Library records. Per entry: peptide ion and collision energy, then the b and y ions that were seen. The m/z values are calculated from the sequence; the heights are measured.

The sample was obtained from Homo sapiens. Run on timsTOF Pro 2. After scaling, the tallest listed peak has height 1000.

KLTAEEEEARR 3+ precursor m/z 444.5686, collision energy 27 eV
330.675  408 y5^2+
395.196  408 y6^2+
402.257  445 y3
414.271  266 b4
459.717  468 y7^2+
495.236  624 y8^2+
531.300  546 y4
545.760  1000 y9^2+
579.293  422 b10^2+
602.302  739 y10^2+
660.342  225 y5
789.385  151 y6
918.428  202 y7
989.465  229 y8

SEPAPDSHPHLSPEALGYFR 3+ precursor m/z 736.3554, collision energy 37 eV
217.082  707 b2
314.135  301 b3
476.748  609 y8^2+
485.251  511 y3
542.272  391 y4
628.289  286 b12^2+
655.356  511 y5
693.862  526 y12^2+
726.393  677 y6
805.907  286 y14^2+
821.342  406 b8
863.421  887 y15^2+
911.947  1000 y16^2+
947.466  549 y17^2+
952.489  444 y8
995.992  880 y18^2+
1039.521  459 y9
1152.605  489 y10
1255.570  504 b12

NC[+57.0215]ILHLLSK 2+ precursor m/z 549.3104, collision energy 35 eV
347.229  411 y3
597.372  1000 y5
710.456  352 y6
751.392  182 b6
823.540  203 y7
951.508  259 b8

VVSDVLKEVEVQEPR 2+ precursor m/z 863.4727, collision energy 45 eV
272.172  1000 y2
401.203  736 b4
401.214  600 y3
529.273  208 y4
613.356  400 b6
628.341  544 y5
741.451  264 b7
757.384  816 y6
856.452  480 y7
870.493  504 b8
969.562  448 b9
985.495  712 y8
1098.604  296 b10
1113.590  576 y9
1226.674  296 y10
1440.769  392 y12
1454.774  272 b13

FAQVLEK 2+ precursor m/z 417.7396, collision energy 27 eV
276.155  624 y2
347.171  732 b3
389.239  981 y3
488.308  516 y4
616.366  573 y5
687.404  1000 y6
688.366  427 b6

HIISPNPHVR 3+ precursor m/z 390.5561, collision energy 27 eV
251.150  519 b2
364.234  1000 b3
403.717  659 y7^2+
411.246  748 y3
451.266  629 b4
508.299  541 y4
622.342  674 y5
662.362  430 b6
719.395  326 y6
806.427  719 y7
919.511  652 y8

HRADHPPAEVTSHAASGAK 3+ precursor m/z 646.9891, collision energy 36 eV
357.675  640 b6^2+
362.203  386 y4
441.720  825 b8^2+
480.231  790 b4
617.290  1000 b5
641.337  474 y7
661.839  895 y14^2+
789.382  710 b15^2+
829.416  535 y9
882.433  649 b8
928.485  298 y10
1298.624  211 b12

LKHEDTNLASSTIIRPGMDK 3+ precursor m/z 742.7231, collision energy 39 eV
379.245  509 b3
419.706  560 b7^2+
476.248  547 b8^2+
508.288  547 b4
515.789  503 y9^2+
547.254  1000 y5
602.821  522 y11^2+
623.315  57 b5
638.340  459 y12^2+
703.356  308 y6
705.865  472 b13^2+
802.427  453 y15^2+
816.440  390 y7
838.405  421 b7
840.457  786 b15^2+
859.941  333 y16^2+
924.462  365 y17^2+
929.524  415 y8
951.489  390 b8
992.991  604 y18^2+
1022.527  277 b9
1030.571  302 y9
1040.528  566 b19^2+
1109.559  264 b10
1117.603  377 y10

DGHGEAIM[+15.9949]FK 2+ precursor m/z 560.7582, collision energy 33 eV
294.181  421 y2
310.115  480 b3
367.136  1000 b4
441.217  526 y3
496.179  487 b5
554.301  566 y4
567.216  546 b6
625.338  493 y5
680.300  934 b7
754.380  520 y6
811.402  447 y7
827.335  776 b8
974.404  322 b9
1005.482  191 y9

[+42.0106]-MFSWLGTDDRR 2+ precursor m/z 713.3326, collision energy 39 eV
321.127  1000 b2
331.220  870 y2
408.159  446 b3
446.247  598 y3
561.274  364 y4
594.238  429 b4
662.322  174 y5
707.322  424 b5
719.343  440 y6
832.427  533 y7
865.391  109 b7
1105.538  391 y9
1251.546  125 b10
1252.607  386 y10

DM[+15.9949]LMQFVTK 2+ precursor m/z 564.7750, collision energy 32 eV
347.229  755 y3
376.154  778 b3
494.297  645 y4
622.356  1000 y5
635.253  978 b5
753.396  611 y6
782.321  667 b6
866.480  1000 y7
881.390  544 b7